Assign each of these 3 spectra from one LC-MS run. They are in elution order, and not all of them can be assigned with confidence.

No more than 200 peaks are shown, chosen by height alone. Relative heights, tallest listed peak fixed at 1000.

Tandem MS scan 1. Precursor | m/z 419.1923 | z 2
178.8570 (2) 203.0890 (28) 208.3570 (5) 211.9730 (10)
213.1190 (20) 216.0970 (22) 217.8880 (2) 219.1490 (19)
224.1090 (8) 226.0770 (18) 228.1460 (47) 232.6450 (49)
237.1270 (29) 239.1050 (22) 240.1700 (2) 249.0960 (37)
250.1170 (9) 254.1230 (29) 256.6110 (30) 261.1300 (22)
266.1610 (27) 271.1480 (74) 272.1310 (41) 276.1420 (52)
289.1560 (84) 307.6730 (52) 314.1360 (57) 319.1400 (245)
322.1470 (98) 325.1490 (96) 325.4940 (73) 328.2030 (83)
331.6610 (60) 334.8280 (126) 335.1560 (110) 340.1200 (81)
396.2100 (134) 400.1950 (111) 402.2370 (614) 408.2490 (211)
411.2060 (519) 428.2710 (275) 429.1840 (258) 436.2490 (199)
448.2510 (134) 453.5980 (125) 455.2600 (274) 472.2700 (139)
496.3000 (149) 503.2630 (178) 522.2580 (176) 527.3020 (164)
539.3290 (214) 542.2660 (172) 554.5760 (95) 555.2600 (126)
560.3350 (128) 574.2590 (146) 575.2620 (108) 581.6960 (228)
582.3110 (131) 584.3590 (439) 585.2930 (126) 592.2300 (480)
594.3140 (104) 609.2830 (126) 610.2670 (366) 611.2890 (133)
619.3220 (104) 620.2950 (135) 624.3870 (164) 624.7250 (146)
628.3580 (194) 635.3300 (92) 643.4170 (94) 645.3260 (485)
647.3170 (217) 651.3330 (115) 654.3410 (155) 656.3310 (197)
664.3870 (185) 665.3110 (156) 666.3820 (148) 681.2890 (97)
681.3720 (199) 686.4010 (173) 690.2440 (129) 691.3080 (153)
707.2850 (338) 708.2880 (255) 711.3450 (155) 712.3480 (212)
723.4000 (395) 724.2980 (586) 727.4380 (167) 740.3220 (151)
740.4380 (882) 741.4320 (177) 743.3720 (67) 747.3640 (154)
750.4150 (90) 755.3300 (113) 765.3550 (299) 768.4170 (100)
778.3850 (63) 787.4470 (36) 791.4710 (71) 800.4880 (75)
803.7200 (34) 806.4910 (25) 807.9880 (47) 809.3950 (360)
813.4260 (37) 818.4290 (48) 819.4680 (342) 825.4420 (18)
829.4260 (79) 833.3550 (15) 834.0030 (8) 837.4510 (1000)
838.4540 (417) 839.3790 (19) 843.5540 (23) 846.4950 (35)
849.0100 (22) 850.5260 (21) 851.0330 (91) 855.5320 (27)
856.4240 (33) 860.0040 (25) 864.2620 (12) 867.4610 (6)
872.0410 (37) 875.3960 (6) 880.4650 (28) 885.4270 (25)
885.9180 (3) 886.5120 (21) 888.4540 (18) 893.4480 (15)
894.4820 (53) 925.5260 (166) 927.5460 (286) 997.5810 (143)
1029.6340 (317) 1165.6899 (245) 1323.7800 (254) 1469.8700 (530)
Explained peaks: none
Likeliest peptide: unassigned

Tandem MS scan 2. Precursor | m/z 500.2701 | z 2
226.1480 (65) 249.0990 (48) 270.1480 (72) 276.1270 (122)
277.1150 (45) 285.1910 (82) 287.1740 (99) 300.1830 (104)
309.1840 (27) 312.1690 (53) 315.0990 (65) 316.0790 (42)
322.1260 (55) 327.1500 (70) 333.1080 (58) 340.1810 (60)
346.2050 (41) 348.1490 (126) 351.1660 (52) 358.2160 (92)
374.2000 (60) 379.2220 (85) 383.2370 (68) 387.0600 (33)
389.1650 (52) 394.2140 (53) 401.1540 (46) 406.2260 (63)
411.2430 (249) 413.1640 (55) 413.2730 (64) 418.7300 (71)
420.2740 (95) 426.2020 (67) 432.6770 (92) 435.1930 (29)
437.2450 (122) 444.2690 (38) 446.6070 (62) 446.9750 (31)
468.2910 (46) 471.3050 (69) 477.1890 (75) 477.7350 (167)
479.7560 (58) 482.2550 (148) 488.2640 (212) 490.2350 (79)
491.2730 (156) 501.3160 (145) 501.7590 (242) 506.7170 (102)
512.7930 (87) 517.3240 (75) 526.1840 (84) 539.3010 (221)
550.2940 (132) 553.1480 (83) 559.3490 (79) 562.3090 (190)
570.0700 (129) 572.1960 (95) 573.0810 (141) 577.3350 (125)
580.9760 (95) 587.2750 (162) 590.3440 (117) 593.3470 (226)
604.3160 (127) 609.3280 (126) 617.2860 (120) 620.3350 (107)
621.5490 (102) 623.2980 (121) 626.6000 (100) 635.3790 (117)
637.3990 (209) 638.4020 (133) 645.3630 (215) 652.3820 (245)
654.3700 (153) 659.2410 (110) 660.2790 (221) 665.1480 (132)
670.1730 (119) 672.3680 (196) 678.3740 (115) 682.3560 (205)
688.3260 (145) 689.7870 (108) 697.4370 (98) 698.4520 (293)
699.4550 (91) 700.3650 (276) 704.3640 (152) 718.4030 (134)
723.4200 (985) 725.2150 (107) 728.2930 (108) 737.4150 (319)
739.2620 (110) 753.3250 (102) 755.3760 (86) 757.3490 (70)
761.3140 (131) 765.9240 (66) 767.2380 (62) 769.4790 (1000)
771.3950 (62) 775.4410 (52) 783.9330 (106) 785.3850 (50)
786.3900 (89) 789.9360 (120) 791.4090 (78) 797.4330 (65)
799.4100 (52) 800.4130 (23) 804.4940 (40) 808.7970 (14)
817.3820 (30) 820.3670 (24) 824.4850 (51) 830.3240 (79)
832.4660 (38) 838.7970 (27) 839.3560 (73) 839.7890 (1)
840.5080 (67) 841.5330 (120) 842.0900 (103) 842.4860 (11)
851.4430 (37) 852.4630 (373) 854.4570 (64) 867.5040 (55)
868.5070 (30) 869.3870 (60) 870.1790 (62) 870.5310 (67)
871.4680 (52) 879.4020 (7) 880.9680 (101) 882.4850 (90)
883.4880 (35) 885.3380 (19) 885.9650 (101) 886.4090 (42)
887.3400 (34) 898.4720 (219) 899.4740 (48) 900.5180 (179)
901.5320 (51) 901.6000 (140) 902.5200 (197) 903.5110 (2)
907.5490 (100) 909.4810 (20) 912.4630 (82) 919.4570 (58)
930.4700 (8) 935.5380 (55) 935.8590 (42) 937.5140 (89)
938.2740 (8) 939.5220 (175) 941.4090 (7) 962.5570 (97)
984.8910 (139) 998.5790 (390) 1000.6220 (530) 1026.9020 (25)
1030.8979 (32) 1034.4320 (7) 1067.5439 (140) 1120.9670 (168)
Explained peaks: 277.1150 (b2), 348.1490 (b3), 394.2140 (y3-17), 411.2430 (y3), 539.3010 (y4), 652.3820 (y5), 723.4200 (y6), 852.4630 (y7)
Likeliest peptide: FEALQVHR (confidence 90%)

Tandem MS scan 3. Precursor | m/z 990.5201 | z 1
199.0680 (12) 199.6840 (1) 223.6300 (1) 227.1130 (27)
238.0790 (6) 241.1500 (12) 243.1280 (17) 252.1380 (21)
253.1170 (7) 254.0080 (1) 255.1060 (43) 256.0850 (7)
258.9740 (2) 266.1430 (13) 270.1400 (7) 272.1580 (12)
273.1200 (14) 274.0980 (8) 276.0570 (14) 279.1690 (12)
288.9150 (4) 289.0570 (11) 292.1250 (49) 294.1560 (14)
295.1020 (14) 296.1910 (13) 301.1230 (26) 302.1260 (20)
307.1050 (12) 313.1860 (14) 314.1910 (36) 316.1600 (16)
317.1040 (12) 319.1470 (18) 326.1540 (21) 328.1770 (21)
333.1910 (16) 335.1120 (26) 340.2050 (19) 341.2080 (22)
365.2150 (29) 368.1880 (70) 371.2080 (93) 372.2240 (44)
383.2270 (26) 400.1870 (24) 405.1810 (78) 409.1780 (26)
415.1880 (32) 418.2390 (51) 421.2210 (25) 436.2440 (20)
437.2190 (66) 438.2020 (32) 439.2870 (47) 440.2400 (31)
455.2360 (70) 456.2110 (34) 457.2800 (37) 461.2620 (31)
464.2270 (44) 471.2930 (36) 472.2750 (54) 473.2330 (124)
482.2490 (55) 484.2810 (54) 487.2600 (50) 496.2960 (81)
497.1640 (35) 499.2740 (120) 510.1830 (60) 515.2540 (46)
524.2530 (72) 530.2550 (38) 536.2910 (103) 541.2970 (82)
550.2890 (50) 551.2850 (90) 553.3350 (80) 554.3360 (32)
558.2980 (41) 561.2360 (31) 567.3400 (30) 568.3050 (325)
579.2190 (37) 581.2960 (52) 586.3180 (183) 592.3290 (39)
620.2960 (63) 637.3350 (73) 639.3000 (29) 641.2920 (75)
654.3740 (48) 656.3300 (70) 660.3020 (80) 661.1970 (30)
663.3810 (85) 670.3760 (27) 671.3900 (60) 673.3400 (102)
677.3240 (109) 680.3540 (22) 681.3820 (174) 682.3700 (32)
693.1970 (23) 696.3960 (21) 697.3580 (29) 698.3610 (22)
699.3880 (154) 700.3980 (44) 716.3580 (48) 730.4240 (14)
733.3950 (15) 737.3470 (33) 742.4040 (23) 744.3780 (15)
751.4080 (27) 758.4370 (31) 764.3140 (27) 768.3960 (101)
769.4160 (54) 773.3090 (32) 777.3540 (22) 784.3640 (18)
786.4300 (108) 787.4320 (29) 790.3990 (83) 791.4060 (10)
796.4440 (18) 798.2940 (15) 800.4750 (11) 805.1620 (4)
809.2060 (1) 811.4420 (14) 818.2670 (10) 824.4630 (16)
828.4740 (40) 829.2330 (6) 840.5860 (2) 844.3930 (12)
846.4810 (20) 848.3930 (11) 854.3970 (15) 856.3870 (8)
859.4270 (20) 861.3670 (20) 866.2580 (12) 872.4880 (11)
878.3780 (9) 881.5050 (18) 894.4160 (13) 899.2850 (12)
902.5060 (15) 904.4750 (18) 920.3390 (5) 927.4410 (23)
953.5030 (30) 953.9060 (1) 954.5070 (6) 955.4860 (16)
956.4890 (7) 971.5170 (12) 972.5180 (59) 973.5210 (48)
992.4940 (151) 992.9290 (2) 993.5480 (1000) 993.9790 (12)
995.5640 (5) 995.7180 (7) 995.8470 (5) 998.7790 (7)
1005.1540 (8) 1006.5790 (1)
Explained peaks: 255.1060 (int(GQS-18)), 273.1200 (int(GQS)), 292.1250 (y2), 314.1910 (b3), 471.2930 (a5), 482.2490 (b5-17), 499.2740 (b5), 568.3050 (b6-18), 586.3180 (b6), 620.2960 (y5), 660.3020 (y6-17), 671.3900 (a7), 677.3240 (y6), 681.3820 (b7-18), 682.3700 (b7-17), 699.3880 (b7), 700.3980 (b7 iso1), 758.4370 (a8), 768.3960 (b8-18), 769.4160 (b8-17), 786.4300 (b8), 787.4320 (b8 iso1), 790.3990 (y7), 791.4060 (y7 iso1), 972.5180 (precursor-18), 973.5210 (precursor-18 iso1)
Likeliest peptide: SLIGQSLSW (confidence 95%)

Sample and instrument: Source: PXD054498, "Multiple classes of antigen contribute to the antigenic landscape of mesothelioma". Sample organism: Homo sapiens. Experimental condition: material: pleural effusion cells; clinical group: epithelioid malignant pleural mesothelioma; extract: HLA class I peptides (W6/32 immunoprecipitation). The peptides under study were measured in the absence of a protease digestion step. The spectra were recorded on Bruker Daltonics timsTOF series.